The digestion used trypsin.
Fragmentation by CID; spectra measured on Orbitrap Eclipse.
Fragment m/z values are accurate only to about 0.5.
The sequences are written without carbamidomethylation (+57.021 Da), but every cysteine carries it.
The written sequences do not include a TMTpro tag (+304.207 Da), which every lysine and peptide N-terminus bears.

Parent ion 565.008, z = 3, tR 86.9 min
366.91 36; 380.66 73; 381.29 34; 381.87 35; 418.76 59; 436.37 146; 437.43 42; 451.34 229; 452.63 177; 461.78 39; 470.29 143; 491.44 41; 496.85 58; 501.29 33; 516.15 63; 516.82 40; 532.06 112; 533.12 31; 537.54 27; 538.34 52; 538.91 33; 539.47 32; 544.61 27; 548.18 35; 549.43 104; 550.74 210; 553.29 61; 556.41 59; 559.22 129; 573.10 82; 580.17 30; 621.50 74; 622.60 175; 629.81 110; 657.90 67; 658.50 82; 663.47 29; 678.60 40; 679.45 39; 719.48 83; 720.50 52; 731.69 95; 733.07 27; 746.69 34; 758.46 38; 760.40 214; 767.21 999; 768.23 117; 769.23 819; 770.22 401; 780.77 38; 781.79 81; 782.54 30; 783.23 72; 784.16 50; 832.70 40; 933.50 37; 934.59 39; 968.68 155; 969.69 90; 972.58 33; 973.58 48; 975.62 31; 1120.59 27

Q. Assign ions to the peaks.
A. 436.37 y4, 549.43 y5 +I, 719.48 y7 +GL, 832.70 y8 +L, 933.50 y9 +T, 532.06 y10^2+ +E, 573.10 b8^2+, 731.69 b11^2+ +IGF, 556.41 b2-18, 760.40 b4 or b12^2+, 559.22 prec-18^3+, 437.43 y4 13C

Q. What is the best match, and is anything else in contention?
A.
#1 IRGETLGLIGFGR (99%)